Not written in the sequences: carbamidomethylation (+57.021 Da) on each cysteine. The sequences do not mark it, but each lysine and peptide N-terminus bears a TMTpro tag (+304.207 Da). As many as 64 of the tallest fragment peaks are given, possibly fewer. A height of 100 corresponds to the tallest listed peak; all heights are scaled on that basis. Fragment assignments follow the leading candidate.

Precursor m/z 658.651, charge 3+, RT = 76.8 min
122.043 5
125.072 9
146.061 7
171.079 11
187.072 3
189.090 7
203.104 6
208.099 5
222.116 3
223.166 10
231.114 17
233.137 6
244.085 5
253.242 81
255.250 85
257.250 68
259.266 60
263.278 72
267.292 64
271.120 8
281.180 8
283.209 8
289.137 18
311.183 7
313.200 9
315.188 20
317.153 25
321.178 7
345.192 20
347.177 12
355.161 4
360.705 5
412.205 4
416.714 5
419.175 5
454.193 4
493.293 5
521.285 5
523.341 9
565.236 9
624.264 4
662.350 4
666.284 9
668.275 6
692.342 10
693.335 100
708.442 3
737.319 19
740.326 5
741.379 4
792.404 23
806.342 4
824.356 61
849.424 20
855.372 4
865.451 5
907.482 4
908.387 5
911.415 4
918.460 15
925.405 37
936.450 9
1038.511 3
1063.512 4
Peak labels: 565.236 = y4, 666.284 = y5, 737.319 = y6, 824.356 = y7, 925.405 = y8, 521.285 = b2, 693.335 = b4, 792.404 = b5, 849.424 = b6, 936.450 = b7, 419.175 = y3-NH3, 806.342 = y7-H2O, 908.387 = y8-NH3, 454.193 = y8-H2O++, 918.460 = b7-H2O, 493.293 = a2
Best hit: SEGDVGSLTSATECTR
Assignment confidence: 0.99
Modifications: only the fixed ones
Elemental formula: C72[13C]7H133N21[15N]2O33S
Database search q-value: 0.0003
Taxon: Cricetulus griseus
Order not fixed by the main ion series: S1-E2, G3-D4, E13-R16

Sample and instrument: In terms of species, the sample is from Cricetulus griseus. Sample conditions: run type: fraction series; strain: CHO-K1 GS; material: cells; extract: tryptic peptides, high pH reversed-phase fraction; fraction: fraction 1. Proteolysis was carried out with trypsin. Source instrument: timsTOF Pro.